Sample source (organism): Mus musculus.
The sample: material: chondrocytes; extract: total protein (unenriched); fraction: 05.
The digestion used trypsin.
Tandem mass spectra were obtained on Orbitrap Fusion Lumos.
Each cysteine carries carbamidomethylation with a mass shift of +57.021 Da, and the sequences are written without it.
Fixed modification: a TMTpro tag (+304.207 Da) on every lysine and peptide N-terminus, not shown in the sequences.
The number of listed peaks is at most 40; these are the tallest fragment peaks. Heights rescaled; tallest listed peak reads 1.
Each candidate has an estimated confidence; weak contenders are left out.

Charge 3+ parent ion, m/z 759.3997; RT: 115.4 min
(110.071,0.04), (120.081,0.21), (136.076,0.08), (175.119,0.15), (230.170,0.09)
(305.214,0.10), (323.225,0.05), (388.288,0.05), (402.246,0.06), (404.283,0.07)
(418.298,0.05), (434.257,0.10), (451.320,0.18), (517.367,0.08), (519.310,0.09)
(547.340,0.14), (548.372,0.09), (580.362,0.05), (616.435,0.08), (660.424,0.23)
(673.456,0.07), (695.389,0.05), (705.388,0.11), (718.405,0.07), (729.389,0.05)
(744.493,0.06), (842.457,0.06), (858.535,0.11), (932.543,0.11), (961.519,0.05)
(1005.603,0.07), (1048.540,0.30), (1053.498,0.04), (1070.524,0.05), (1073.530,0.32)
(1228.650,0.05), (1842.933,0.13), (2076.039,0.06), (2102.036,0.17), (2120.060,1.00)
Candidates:
- EGINIFLDGYVPTENLR + a sodium ion in place of a proton (+21.982 Da) (site open) (low, 40%)
- none of these (low, 60%)
Measured neutral mass: 2275.177 Da
Fragment matches: 120.081: imm. F, 136.076: imm. Y, 175.119: y1, 305.214: intact tag, 402.246: y3, 434.257: b1, 718.405: b4, 729.389: y6, 1048.540: y9, 1228.650: b8, 1842.933: y16